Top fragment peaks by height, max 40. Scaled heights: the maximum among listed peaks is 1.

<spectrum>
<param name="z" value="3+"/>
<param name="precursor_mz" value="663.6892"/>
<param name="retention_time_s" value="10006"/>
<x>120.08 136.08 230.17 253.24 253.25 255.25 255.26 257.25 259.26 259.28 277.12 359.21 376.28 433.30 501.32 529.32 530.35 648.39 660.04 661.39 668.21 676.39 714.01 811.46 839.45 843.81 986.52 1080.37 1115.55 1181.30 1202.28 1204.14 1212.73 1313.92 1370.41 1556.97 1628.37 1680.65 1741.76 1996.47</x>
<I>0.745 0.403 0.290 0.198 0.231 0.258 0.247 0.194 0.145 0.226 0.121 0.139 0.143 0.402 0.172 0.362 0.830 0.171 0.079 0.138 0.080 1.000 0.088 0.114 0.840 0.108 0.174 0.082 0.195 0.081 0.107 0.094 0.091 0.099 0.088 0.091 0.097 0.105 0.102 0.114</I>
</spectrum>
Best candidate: [TMT6plex]-EGIFYFENVMPGK[TMT6plex]
How sure: almost certain
Formula: C88[13C]8H143N17[15N]2O24S
Error: -1.3 ppm
Backbone bonds with an ion: 10 of 12
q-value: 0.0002
Observed mass: 1988.046 Da
Explained peaks: 676.39 is b4+ | 839.45 is b5+ | 530.35 is y3+ | 120.08 is imm. F | 136.08 is imm. Y | 433.30 is y2+ | 529.32 is b3+ | 230.17 is tag ion | 1115.55 is b7+ | 986.52 is b6+ | 501.32 is a3+ | 648.39 is a4+ | 376.28 is y1+ | 359.21 is b1+ | 661.39 is y4+ | 277.12 is FE internal | 811.46 is a5+

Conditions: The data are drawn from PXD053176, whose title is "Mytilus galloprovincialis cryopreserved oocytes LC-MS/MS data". In terms of species, the sample is from Mytilus galloprovincialis. The sample: material: oocytes; multiplexed conditions: seawater control, DMSO 1.5 M, ethylene glycol 1.5 M, each cryoprotectant with flash freezing or monitored slow freezing; fraction: 6. Protein digestion was performed with trypsin. Acquisition instrument: LTQ Orbitrap Elite.